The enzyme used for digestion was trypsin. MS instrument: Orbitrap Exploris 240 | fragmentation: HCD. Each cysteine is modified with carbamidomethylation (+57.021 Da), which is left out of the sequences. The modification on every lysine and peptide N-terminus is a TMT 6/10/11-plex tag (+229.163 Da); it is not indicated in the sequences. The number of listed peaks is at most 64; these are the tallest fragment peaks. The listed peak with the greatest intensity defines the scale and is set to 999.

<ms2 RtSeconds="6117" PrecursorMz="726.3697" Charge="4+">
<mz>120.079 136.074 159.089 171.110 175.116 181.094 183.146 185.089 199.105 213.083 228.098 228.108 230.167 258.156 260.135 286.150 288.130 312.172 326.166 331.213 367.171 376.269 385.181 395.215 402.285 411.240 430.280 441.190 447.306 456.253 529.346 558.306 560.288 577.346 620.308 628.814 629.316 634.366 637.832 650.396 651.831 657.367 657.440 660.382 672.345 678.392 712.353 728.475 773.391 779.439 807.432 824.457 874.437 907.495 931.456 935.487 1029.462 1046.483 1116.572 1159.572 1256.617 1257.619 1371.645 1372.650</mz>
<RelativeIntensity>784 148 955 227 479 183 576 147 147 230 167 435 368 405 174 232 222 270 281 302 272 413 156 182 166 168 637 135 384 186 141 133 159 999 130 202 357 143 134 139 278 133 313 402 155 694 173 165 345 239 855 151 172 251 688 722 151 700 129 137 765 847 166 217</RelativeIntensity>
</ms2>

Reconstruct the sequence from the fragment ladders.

The precursor appears at m/z 726.3697 with charge 4+; its neutral mass is 2901.450 Da.

Start at 19.018 (water plus a proton) and follow the y series from the C-terminus:
y1 175.116: +156.098 = R
y2 312.172: +137.056 = H
y3 411.240: +99.068 = V
y4 558.306: +147.066 = F
y5 672.345: +114.039 = N
y6 773.391: +101.046 = T
y7 874.437: +101.046 = T
y8 931.456: +57.019 = G
y9 1046.483: +115.027 = D
y10 1159.572: +113.089 = L/I
y11 1256.617: +97.045 = P
y12 1371.645: +115.028 = D
From: last y ion; to: whole peptide (MH+); difference: 1530.81 = a stretch that the mass alone does not identify

b ladder (N-terminus first), start = proton (1.007):
b1 331.213: +330.206 = T with the terminal +229.16
b2 430.280: +99.067 = V
b3 577.346: +147.066 = F
b4 678.392: +101.046 = T
b5 807.432: +129.040 = E
b6 935.487: +128.055 = Q

From b 935.487, y 1371.645 and the neutral mass: 596.33 = a stretch that the mass alone does not identify

Putting the steps together: TVFTEQ<596.33>DPLDGTTNFVHR. This is not a full sequence. Leu and Ile weigh the same, so both are written L.

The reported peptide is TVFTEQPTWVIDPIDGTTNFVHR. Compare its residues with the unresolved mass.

- PTWVI: calculated 596.332, observed 596.33
Peptide mass: 2901.486 Da (calculated).

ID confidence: 0.99
Annotation: 120.079 Imm-F, 159.089 Imm-W, 171.110 internal PT-CO, 175.116 y1, 181.094 internal PT-H2O, 185.089 internal DP-CO, 199.105 internal PT, 213.083 internal DP, 230.167 tag ion, 258.156 internal WV-CO, 260.135 internal TW-CO, 286.150 internal WV, 288.130 internal TW, 312.172 y2, 326.166 internal IDP, 331.213 b1, 367.171 internal PTW-H2O, 385.181 internal PTW, 402.285 a2, 411.240 y3, 430.280 b2, 441.190 internal DPID, 558.306 y4, 577.346 b3, 628.814 y11^2+, 650.396 a4, 660.382 b4-H2O, 672.345 y5, 678.392 b4, 712.353 internal PTWVID, 773.391 y6, 779.439 a5, 807.432 b5, 874.437 y7, 907.495 a6, 931.456 y8, 935.487 b6, 1029.462 y9-NH3, 1046.483 y9, 1159.572 y10, 1256.617 y11, 1257.619 y11 isotope, 1371.645 y12, 1372.650 y12 isotope